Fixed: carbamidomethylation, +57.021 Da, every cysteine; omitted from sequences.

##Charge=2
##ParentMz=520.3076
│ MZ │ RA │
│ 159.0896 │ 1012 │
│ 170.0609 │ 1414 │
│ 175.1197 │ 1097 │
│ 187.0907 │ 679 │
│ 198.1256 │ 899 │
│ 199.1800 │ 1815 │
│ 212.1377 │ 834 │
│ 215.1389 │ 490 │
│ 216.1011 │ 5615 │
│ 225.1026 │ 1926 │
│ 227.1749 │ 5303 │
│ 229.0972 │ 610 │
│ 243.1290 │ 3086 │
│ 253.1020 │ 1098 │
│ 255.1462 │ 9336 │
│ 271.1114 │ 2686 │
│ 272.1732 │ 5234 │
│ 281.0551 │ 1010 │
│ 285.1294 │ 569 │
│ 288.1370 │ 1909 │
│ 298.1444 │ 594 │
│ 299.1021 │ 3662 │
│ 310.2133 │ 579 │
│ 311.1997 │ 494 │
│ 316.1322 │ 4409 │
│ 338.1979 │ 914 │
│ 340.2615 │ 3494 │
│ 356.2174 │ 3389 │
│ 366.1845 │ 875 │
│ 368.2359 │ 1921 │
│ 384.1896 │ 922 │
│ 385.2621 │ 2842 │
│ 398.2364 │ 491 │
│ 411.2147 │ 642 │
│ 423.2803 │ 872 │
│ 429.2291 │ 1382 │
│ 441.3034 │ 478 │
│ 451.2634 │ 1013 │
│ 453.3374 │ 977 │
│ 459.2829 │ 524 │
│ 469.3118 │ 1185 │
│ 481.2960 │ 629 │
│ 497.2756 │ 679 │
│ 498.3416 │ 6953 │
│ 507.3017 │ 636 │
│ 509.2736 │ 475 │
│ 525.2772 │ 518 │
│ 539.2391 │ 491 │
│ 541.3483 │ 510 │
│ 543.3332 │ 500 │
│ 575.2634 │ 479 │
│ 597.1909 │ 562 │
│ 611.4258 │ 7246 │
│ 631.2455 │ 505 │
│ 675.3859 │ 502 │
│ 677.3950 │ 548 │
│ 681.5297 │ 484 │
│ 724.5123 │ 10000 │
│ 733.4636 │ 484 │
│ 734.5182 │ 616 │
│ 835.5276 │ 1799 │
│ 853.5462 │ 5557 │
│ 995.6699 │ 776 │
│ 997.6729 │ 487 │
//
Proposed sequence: WELILLPR
Confidence: 99%
Modifications: none | Formula: C51H82N12O11 | Calculated monoisotopic mass: 1038.6226 Da | Intensity explained: 60% | Bonds covered: 7 of 7 | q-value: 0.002 | Protein's organism: Sparus aurata
Explained peaks:
159.0896 → imm. W
175.1197 → y1
199.1800 → LI-CO internal
227.1749 → LI internal
255.1462 → y2-NH3
272.1732 → y2
288.1370 → a2
316.1322 → b2
340.2615 → LIL internal
356.2174 → ELI internal
368.2359 → y3-NH3
385.2621 → y3
498.3416 → y4
611.4258 → y5
724.5123 → y6
853.5462 → y7

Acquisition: The sample analysed here came from Sparus aurata. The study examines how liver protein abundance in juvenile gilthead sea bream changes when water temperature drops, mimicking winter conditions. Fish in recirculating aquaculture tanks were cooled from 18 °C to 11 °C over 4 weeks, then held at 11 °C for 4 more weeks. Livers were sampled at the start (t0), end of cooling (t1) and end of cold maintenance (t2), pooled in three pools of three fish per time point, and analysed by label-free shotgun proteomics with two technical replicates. Sample details: material: liver (pool of three fish); time: t1 (end of 4-week cooling to 11 °C); medium: experimental feed formulation; setting: recirculating aquaculture system tanks; extract: urea/thiourea/CHAPS protein extract, filter-aided tryptic digest. Digestion protease: trypsin. Mass spectrometer: Q-Tof Ultima.